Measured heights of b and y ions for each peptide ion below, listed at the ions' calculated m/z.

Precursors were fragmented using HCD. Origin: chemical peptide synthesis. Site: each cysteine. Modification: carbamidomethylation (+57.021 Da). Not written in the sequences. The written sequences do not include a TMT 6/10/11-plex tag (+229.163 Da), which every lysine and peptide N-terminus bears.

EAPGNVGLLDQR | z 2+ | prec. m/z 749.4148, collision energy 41
175.119,19 [y1]
303.178,100 [y2]
359.213,51 [b1]
418.204,2 [y3]
430.250,28 [b2]
527.303,2 [b3]
531.289,1 [y4]
584.324,5 [b4]
644.373,1 [y5]
698.367,19 [b5]
701.394,4 [y6]
797.435,4 [b6]
800.462,2 [y7]
854.457,12 [b7]
967.541,3 [b8]
971.527,2 [y9]
1068.580,7 [y10]
1139.617,4 [y11]
1195.652,2 [b10]

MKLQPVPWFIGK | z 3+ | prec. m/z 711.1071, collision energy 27
376.276,2 [y1]
416.280,2 [b3²⁺]
433.297,11 [y2]
480.309,18 [b4²⁺]
488.795,25 [y6²⁺]
528.836,4 [b5²⁺]
546.381,9 [y3]
578.370,100 [b6²⁺]
586.855,3 [y8²⁺]
693.450,10 [y4]
719.936,7 [b8²⁺]
793.470,6 [b9²⁺]
850.012,5 [b10²⁺]
879.529,3 [y5]
959.611,5 [b4]
976.582,34 [y6]
1155.732,10 [b6]
1172.703,3 [y8]

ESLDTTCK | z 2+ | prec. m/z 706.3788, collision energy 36
359.213,40 [b1]
376.276,23 [y1]
446.245,23 [b2]
536.306,22 [y2]
559.329,9 [b3]
637.354,17 [y3]
674.356,100 [b4]
738.402,60 [y4]
775.404,7 [b5]
853.429,20 [y5]
1036.482,6 [b7]
1053.545,28 [y7]

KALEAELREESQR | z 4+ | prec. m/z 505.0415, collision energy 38
175.119,69 [y1]
294.218,14 [b1²⁺]
303.178,6 [y2]
329.736,9 [b2²⁺]
386.278,14 [b3²⁺]
390.210,15 [y3]
450.800,48 [b4²⁺]
457.290,7 [b8³⁺]
459.244,100 [y7²⁺]
486.318,31 [b5²⁺]
500.305,6 [b9³⁺]
519.252,9 [y4]
543.319,9 [b10³⁺]
550.839,74 [b6²⁺]
559.283,15 [y9²⁺]
572.330,10 [b11³⁺]
607.381,7 [b7²⁺]
615.016,16 [b12³⁺]
623.805,6 [y10²⁺]
648.295,15 [y5]
715.865,8 [y12²⁺]
814.475,3 [b10²⁺]

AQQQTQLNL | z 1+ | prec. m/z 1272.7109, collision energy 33
301.207,26 [b1]
429.266,55 [b2]
557.324,69 [b3]
685.383,83 [b4]
786.431,58 [b5]
914.489,100 [b6]
1027.573,55 [b7]
1141.616,37 [b8]

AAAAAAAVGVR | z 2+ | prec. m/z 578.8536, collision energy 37
175.119,97 [y1]
301.207,43 [b1]
331.209,9 [y3]
372.244,30 [b2]
430.277,9 [y4]
443.282,32 [b3]
501.314,6 [y5]
514.319,40 [b4]
572.352,11 [y6]
585.356,70 [b5]
643.389,15 [y7]
656.393,79 [b6]
714.426,25 [y8]
727.430,100 [b7]
785.463,45 [y9]
826.498,28 [b8]
856.500,70 [y10]
883.520,37 [b9]
982.588,20 [b10]

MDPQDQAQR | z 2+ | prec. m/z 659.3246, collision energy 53
175.119,48 [y1]
303.178,6 [y2]
361.211,27 [b1]
374.215,7 [y3]
476.238,100 [b2]
502.273,29 [y4]
573.290,5 [b3]
617.300,2 [y5]
701.349,5 [b4]
745.359,1 [y6]
816.376,8 [b5]
842.411,15 [y7]

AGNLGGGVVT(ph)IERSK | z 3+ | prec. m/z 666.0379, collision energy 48
301.207,57 [b1]
310.208,16 [y3²⁺]
358.229,30 [b2]
374.729,5 [y4²⁺]
376.276,100 [y1]
431.271,7 [y5²⁺]
463.308,87 [y2]
472.272,98 [b3]
585.356,17 [b4]
619.409,11 [y3]
642.377,16 [b5]
699.399,24 [b6]
748.451,5 [y4]
756.420,72 [b7]
855.489,19 [b8]
861.536,3 [y5]
954.557,5 [b9]

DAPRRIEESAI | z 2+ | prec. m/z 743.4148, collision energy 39
132.102,15 [y1]
203.139,6 [y2]
345.197,62 [b1]
413.248,9 [b5²⁺]
416.234,19 [b2]
469.790,2 [b6²⁺]
513.287,4 [b3]
534.312,15 [b7²⁺]
535.801,6 [y9²⁺]
571.320,100 [y10²⁺]
598.833,12 [b8²⁺]
642.349,8 [b9²⁺]
677.867,11 [b10²⁺]
817.441,6 [y7]
1070.595,3 [y9]
1141.632,11 [y10]

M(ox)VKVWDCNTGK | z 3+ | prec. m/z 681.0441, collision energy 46
376.276,55 [y1]
377.206,18 [b1]
417.270,5 [b3²⁺]
433.297,100 [y2]
466.804,2 [b4²⁺]
476.274,3 [b2]
534.345,54 [y3]
617.357,2 [b6²⁺]
648.388,34 [y4]
783.429,8 [y9²⁺]
808.418,83 [y5]
832.963,6 [y10²⁺]
923.445,42 [y6]
1109.525,38 [y7]
1208.593,17 [y8]
1507.780,4 [b8]
1664.919,8 [y10]
1665.849,8 [b10]

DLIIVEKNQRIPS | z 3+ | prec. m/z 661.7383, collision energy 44
203.103,41 [y2]
345.197,100 [b1]
458.281,82 [b2]
472.288,7 [y4]
536.327,6 [y7²⁺]
571.365,88 [b3]
600.346,7 [y5]
635.413,10 [b7²⁺]
650.383,2 [y9²⁺]
684.449,43 [b4]
692.434,7 [b8²⁺]
706.925,3 [y10²⁺]
714.389,5 [y6]
756.464,9 [b9²⁺]
783.518,16 [b5]
912.560,9 [b6]
1071.647,4 [y7]
1200.690,3 [y8]
1299.758,4 [y9]
1412.842,2 [y10]